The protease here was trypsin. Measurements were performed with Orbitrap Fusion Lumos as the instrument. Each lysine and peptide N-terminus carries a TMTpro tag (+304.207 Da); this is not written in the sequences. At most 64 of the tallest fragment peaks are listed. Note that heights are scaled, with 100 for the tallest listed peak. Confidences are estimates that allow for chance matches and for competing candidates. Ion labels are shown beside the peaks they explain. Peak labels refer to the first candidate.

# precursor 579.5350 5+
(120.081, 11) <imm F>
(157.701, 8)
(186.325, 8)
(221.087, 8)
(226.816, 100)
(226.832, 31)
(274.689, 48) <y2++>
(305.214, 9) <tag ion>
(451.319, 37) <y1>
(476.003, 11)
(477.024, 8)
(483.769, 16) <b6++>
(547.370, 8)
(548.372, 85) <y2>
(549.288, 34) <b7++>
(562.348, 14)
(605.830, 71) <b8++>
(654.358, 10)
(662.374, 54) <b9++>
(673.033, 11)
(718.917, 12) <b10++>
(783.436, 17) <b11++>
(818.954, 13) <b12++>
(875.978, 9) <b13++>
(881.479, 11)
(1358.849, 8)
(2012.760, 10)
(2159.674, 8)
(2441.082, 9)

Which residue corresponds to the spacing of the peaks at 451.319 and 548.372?
The interval measures 97.053 and matches proline (P), residue mass 97.053.

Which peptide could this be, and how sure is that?
RFDTAAMLILEANNTIAPVPK
Chance of being right: 99%

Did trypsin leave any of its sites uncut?
1 skipped, after R1.

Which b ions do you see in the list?
b6, b7, b8, b9, b10, b11, b12 and b13.

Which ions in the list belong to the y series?
y1 and y2.